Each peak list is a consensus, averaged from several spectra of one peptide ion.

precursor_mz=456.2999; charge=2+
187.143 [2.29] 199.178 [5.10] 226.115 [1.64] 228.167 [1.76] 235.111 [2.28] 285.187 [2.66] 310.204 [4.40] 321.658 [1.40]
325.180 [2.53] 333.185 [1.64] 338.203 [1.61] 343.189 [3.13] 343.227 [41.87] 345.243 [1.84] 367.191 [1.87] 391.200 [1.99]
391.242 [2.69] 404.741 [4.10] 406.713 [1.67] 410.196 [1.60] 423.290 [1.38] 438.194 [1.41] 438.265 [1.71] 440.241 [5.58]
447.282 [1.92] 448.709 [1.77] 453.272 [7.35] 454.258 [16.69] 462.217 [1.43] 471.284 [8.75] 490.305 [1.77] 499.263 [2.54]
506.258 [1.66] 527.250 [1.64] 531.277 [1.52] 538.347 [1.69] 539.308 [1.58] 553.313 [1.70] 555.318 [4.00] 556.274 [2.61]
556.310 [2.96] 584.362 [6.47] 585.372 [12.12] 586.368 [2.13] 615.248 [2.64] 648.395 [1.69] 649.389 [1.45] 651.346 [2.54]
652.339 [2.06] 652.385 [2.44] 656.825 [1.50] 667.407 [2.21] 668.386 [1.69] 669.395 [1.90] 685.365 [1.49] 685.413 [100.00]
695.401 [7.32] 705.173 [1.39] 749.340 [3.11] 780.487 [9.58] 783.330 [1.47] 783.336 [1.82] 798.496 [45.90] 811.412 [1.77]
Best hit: ILTIQPVK, probability 99%
Modifications: none
Matched intensity: 74%
Annotation:
187.143 [2.29][none] 199.178 [5.10][a2] 226.115 [1.64][internal-QP] 228.167 [1.76][y2-H2O] 235.111 [2.28][none] 285.187 [2.66][none] 310.204 [4.40][b3-H2O] 321.658 [1.40][none]
325.180 [2.53][internal-QPV] 333.185 [1.64][none] 338.203 [1.61][none] 343.189 [3.13][internal-TIQ] 343.227 [41.87][y3] 345.243 [1.84][none] 367.191 [1.87][none] 391.200 [1.99][none]
391.242 [2.69][y7-NH3++] 404.741 [4.10][none] 406.713 [1.67][none] 410.196 [1.60][none] 423.290 [1.38][b4-H2O] 438.194 [1.41][none] 438.265 [1.71][internal-IQPV] 440.241 [5.58][internal-TIQP]
447.282 [1.92][precursor-H2O++] 448.709 [1.77][none] 453.272 [7.35][y4-H2O] 454.258 [16.69][y4-NH3] 462.217 [1.43][none] 471.284 [8.75][y4] 490.305 [1.77][none] 499.263 [2.54][none]
506.258 [1.66][none] 527.250 [1.64][none] 531.277 [1.52][none] 538.347 [1.69][none] 539.308 [1.58][none] 553.313 [1.70][none] 555.318 [4.00][none] 556.274 [2.61][none]
556.310 [2.96][none] 584.362 [6.47][y5] 585.372 [12.12][none] 586.368 [2.13][none] 615.248 [2.64][none] 648.395 [1.69][b6-H2O] 649.389 [1.45][b6-NH3] 651.346 [2.54][none]
652.339 [2.06][none] 652.385 [2.44][none] 656.825 [1.50][none] 667.407 [2.21][y6-H2O] 668.386 [1.69][y6-NH3] 669.395 [1.90][none] 685.365 [1.49][none] 685.413 [100.00][y6]
695.401 [7.32][none] 705.173 [1.39][none] 749.340 [3.11][none] 780.487 [9.58][y7-H2O] 783.330 [1.47][none] 783.336 [1.82][none] 798.496 [45.90][y7] 811.412 [1.77][none]

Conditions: Material from Zea mays was analysed. Fragmentation method: CID.